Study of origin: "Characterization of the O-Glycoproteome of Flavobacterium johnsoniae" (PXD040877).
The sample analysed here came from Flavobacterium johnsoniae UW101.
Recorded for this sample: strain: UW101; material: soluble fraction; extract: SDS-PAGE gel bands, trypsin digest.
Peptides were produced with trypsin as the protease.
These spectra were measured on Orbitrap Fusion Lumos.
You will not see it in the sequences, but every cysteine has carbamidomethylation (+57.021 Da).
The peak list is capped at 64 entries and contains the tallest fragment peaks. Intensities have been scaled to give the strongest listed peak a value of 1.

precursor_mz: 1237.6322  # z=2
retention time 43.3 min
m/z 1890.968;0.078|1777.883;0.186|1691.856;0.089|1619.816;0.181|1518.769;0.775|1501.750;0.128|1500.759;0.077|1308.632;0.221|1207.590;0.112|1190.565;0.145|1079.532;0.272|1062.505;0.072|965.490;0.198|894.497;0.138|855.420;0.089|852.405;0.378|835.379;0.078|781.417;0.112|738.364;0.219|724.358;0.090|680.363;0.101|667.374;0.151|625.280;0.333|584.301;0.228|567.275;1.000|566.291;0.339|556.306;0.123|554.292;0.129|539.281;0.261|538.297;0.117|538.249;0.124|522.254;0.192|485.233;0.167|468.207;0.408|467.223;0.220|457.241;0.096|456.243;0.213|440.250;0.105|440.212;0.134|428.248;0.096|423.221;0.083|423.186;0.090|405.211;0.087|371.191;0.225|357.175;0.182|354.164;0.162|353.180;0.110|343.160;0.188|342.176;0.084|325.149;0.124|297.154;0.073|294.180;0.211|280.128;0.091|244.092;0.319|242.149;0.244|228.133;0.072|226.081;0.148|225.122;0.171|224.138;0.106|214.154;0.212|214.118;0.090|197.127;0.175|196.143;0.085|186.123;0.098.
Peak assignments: 294.180 is y2+, 423.221 is y3+, 538.249 is y4+, 625.280 is y5+, 738.364 is y6+, 852.405 is y7+, 965.490 is y8+, 1079.532 is y9+, 1207.590 is y10+, 1308.632 is y11+, 1518.769 is y13+, 1619.816 is y14+, 1777.883 is y16+, 1890.968 is y17+, 242.149 is b2+, 371.191 is b3+, 485.233 is b4+, 584.301 is b5+, 405.211 is y3-H2O+, 835.379 is y7-NH3+, 1062.505 is y9-NH3+, 1190.565 is y10-NH3+, 1500.759 is y13-H2O+, 1501.750 is y13-NH3+, 224.138 is b2-H2O+, 225.122 is b2-NH3+, 353.180 is b3-H2O+, 354.164 is b3-NH3+, 467.223 is b4-H2O+, 468.207 is b4-NH3+, 566.291 is b5-H2O+, 567.275 is b5-NH3+, 680.363 is b6-NH3+, 214.154 is a2+, 457.241 is a4+, 556.306 is a5+, 186.123 is int(NV-CO), 214.118 is int(NV), 226.081 is int(EN-H2O), 228.133 is int(NL), 244.092 is int(EN), 325.149 is int(ENV-H2O), 342.176 is int(NLN), 343.160 is int(ENV), 357.175 is int(LEN), 428.248 is int(LNLS), 440.250 is int(PLTQ), 456.243 is int(LENV), 554.292 is int(PLTQN), 667.374 is int(PLTQNL)
ID: QLENVISATPLTQNLNLSDEFK
Posterior probability: 0.99
Mods: none; Calculated mass: 2473.2700 Da; Precursor mass error: -8.2 ppm; Intensity explained: 85%; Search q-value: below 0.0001; From protein: L-threonine dehydratase (ilvA, A5FIN1); Taxon: Flavobacterium johnsoniae; Residues the ladder does not order: Q1-L2, S7-A8, P10-L11, F21-K22